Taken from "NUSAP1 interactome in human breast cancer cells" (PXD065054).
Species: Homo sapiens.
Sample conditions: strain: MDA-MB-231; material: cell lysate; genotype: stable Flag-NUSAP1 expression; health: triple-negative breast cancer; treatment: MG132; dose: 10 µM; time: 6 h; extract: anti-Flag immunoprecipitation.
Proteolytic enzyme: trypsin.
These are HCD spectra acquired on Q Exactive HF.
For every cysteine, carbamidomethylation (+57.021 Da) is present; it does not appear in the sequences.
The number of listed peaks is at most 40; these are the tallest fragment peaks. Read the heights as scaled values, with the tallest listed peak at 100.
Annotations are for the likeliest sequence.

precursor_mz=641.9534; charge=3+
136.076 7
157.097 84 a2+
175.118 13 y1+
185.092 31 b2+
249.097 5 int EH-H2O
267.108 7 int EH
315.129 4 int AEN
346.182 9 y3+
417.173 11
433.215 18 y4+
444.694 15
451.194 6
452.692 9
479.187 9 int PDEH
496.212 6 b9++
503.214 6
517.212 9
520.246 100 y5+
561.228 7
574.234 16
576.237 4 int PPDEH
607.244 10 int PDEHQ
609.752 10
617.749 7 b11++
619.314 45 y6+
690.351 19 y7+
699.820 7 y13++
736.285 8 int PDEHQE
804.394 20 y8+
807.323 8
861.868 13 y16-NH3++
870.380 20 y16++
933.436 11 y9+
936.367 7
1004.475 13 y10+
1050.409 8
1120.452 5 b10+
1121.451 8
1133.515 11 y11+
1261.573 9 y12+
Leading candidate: SPPDEHQEAENAVSSGNR (prob. 0.99)
Error: +1.5 ppm
Share of listed intensity explained: 80%
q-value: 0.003
Source protein: Nucleolar and spindle-associated protein 1 (NUSAP1, Q9BXS6)
Position in protein: 135-152
Precursor neutral mass: 1922.838 Da